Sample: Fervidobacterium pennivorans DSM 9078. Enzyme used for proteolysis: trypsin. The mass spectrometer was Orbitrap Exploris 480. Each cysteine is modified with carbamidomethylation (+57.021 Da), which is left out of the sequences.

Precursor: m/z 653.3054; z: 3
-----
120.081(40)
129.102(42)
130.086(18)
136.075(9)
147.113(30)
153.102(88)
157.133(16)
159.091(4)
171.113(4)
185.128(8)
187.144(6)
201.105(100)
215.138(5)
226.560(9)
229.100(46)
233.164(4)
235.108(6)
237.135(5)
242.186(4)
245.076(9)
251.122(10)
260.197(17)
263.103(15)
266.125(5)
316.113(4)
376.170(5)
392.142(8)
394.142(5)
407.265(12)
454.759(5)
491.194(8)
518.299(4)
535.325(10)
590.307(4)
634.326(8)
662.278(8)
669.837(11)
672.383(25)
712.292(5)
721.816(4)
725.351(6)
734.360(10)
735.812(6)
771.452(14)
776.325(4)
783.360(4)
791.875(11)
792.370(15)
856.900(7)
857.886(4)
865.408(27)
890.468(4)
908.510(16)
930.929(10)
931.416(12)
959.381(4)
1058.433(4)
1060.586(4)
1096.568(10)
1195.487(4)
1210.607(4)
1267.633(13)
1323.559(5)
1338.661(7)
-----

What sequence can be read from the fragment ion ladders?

Precursor: m/z 653.3054; charge: 3+; neutral mass: 1956.894 Da.

Here is the y series, read from the C-terminus and starting from water plus a proton (19.018):
y1 147.113: +128.095 = K
y2 260.197: +113.084 = L/I
y3 407.265: +147.068 = F
y4 535.325: +128.060 = Q
y5 672.383: +137.058 = H
y6 771.452: +99.069 = V
y7 908.510: +137.058 = H
y9 1096.568: +188.058 = possibly G + M (order not shown)
y10 1210.607: +114.039 = N
y11 1267.633: +57.026 = G
y12 1338.661: +71.028 = A
How far from the last y ion to MH+? 619.24 = a gap that this step does not resolve

b-ion series, N-terminus onward, starting at 1.007 (a proton):
b2 229.100: +228.093 = possibly D + L/I, or E + V, or M + P, or N + N (order not shown)
b3 376.170: +147.070 = F
b4 491.194: +115.024 = D

The complement of y 1338.661 lies 129.05 from b 491.194: E

So far the sequence reads (228.093 Da)FDEAGN(188.058 Da)HVHQFLK, with masses in place of the unread parts. Leu and Ile weigh the same, so both are written L.

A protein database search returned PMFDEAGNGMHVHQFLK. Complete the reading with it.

PM weighs 228.093, for the gap of 228.093.
GM weighs 188.062, for the gap of 188.058.
The whole peptide comes to 1956.897 Da, against 1956.894 measured.

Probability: 99%
Peak labels: 147.11 [y1], 260.20 [y2], 407.27 [y3], 535.33 [y4], 672.38 [y5], 771.45 [y6], 908.51 [y7], 454.76 [y7²⁺], 1096.57 [y9], 1210.61 [y10], 1267.63 [y11], 634.33 [y11²⁺], 1338.66 [y12], 669.84 [y12²⁺], 734.36 [y13²⁺], 791.88 [y14²⁺], 865.41 [y15²⁺], 930.93 [y16²⁺], 229.10 [b2], 376.17 [b3], 491.19 [b4], 712.29 [b13²⁺], 776.33 [b14²⁺], 129.10 [y1-H2O], 130.09 [y1-NH3], 242.19 [y2-H2O], 518.30 [y4-NH3], 725.35 [y13-H2O²⁺], 783.36 [y14-NH3²⁺], 856.90 [y15-NH3²⁺], 201.11 [a2], 235.11 [internal FD-CO], 237.14 [internal HV], 245.08 [internal DE], 263.10 [internal FD], 266.13 [internal HQ], 316.11 [internal DEA], 392.14 [internal FDE], 394.14 [internal MFD], 120.08 [Imm-F], 792.37 [y14²⁺ M+1]